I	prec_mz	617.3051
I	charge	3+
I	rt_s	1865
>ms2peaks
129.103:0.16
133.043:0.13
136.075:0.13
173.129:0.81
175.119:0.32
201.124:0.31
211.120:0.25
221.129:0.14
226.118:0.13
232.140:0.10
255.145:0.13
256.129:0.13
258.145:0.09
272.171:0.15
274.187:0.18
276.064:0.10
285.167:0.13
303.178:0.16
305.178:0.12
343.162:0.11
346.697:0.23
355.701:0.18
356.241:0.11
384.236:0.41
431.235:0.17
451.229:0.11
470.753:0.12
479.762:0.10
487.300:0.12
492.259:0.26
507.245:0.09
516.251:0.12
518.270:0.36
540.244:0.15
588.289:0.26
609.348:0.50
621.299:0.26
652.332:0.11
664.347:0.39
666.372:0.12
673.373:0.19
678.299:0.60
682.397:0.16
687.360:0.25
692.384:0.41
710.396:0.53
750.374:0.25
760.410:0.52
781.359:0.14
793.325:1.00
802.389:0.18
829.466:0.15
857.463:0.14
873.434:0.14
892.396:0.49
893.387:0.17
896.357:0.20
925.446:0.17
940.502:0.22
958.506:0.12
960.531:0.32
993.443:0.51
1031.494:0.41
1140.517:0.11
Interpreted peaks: y1 = 175.119 | y2 = 232.140 | y3 = 303.178 | y4 = 431.235 | y5 = 518.270 | y6 = 678.299 | y7 = 793.325 | y8 = 892.396 | y9 = 993.443 | y10 = 1140.517 | b2 = 285.167 | b3 = 384.236 | b5 = 609.348 | b5++ = 305.178 | b6 = 710.396 | b6++ = 355.701 | b7 = 857.463 | b8 = 958.506 | b8++ = 479.762 | b6-H2O = 692.384 | b6-H2O++ = 346.697 | b8-H2O = 940.502 | b8-H2O++ = 470.753 | a3 = 356.241 | a6 = 682.397 | a7 = 829.466 | internal TV-CO = 173.129 | internal TV = 201.124 | internal PQ = 226.118 | internal DC(cam) = 276.064 | C(cam) immonium = 133.043
Sequence: (cam)-ARVPQTFTVDC(cam)SQAGR
Conf.: 75%
Neutral mass: 1848.893 Da

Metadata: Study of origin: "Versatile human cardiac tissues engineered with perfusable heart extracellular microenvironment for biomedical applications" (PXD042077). The sample originates from Sus scrofa domesticus. Digestion: trypsin. Instrument used: Q Exactive HF. Fragmentation used: HCD.